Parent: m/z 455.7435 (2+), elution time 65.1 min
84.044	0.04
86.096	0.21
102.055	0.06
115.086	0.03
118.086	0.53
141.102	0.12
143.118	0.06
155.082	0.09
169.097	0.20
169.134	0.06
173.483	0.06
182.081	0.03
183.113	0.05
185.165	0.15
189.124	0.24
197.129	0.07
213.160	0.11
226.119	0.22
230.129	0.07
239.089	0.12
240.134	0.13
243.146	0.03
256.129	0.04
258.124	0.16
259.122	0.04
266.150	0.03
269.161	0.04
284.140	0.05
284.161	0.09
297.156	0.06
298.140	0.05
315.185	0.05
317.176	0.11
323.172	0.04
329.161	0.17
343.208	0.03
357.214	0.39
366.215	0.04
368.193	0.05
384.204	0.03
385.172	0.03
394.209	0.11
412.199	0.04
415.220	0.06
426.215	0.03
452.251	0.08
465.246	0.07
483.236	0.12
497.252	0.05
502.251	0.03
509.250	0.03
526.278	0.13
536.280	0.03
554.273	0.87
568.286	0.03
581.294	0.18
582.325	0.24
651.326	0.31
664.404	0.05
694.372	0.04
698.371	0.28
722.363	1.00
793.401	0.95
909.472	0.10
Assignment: WAAPGAPAAV [98%]
PTMs: none
Theoretical neutral mass: 909.4709 Da
Matched intensity: 70%
Backbone bonds with an ion: 8 of 9
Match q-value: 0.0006
Order not fixed by the main ion series: W1-A2
Peak annotations: y1 118.086; y2 189.124; y4 357.214; y7 582.325; b2 258.124; b3 329.161; b4 426.215; b5 483.236; b6 554.273; b7 651.326; b8 722.363; b9 793.401; a2 230.129; a6 526.278; a8 694.372; internal AP-CO 141.102; internal PG 155.082; internal AP 169.097; internal APG 226.119; internal AAP 240.134; internal AAPG 297.156; internal PGAP 323.172; internal PGAPA 394.209; internal PGAPAA 465.246

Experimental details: The sample derives from Homo sapiens. HLA-I complexes from SK-N-MC/HLA-A*02:01 cells were immunoprecipitated (bb7.2 then w6/32) and acid-eluted. Peptides were fractionated on monolithic C18 RP-HPLC into pools, then analysed label-free on an Orbitrap Fusion. Sample conditions: run type: fraction series; strain: SK-N-MC expressing HLA-A*02:01; material: cells; health: Ewing sarcoma; treatment: untreated; extract: HLA class I peptides (bb7.2 immunoprecipitation); fraction: 7. No protease step here; the peptides were measured undigested. Analysis was carried out on Orbitrap Fusion.